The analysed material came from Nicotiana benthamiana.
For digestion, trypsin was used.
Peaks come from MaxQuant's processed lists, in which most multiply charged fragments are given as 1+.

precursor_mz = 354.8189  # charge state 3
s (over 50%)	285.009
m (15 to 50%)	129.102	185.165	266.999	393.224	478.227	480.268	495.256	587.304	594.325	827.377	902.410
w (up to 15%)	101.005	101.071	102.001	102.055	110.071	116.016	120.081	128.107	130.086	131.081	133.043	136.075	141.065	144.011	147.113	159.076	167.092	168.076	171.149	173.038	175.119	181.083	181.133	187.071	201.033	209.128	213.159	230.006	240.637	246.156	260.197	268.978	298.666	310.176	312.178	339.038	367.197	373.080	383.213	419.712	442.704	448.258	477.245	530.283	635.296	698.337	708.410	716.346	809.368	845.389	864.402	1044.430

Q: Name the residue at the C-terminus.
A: Arginine, symbol R.

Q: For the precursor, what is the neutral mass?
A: In daltons, 1061.435, from (m/z − 1.00728) × 3.

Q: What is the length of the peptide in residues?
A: 9 residues long.

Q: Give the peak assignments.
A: immonium E (102.055) | immonium H (110.071) | immonium F (120.081) | a1 (133.043) | y1 (175.119) | y2 (246.156) | y3 (393.224) | y8-H2O²⁺ (442.704) | y4 (530.283) | y5 (587.304) | y6-H2O (698.337) | y6 (716.346) | y7-H2O (827.377) | y7 (845.389) | y8 (902.410)

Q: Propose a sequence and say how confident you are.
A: C(cam)GEEGHFAR
Match confidence: almost certain, 99%
Also possible: none

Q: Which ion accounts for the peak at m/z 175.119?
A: m/z 175.119 corresponds to y1, i.e. the last residue (R), charge 1+.

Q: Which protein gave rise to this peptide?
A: Protein AIR1-like (LOC104218967, A0A1U7W0U8, Nicotiana sylvestris), residues 328 to 336 (other genes whose proteins hold it: 4).

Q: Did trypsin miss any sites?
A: There are none.